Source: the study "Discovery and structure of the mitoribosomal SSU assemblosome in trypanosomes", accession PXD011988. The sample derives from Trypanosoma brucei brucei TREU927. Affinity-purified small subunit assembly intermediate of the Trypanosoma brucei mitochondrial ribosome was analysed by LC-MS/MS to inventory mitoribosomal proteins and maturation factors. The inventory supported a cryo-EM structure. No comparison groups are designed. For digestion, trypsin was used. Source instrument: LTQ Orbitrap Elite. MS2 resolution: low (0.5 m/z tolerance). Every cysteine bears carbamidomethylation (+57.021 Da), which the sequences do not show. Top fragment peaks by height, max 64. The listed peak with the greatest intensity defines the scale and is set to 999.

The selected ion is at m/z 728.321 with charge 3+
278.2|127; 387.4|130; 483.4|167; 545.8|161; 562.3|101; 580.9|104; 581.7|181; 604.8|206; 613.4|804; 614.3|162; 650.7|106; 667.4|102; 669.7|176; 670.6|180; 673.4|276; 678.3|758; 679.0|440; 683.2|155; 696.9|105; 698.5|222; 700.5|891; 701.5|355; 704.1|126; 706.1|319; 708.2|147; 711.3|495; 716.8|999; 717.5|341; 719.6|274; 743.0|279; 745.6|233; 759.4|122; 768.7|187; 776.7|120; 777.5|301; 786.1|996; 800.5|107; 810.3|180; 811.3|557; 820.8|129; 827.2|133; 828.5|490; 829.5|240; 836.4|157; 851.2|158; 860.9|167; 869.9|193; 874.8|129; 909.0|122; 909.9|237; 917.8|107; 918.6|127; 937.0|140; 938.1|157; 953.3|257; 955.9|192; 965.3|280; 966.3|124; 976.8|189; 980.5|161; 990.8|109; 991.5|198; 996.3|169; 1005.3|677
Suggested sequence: HEMM[+15.9949]QYEENFQSPELVR, tentative or HEM[+15.9949]MQYEENFQSPELVR, tentative
Observed mass: 2181.941 Da
Peak annotations (top candidate):
387.4 y3
613.4 y5
700.5 y6
828.5 y7
673.4 b5
836.4 b6
965.3 b7
483.4 b7^2
604.8 b9^2
678.3 b10^2
786.1 b12^2
1005.3 b16^2
614.3 y5 M+1
701.5 y6 M+1
829.5 y7 M+1
966.3 b7 M+1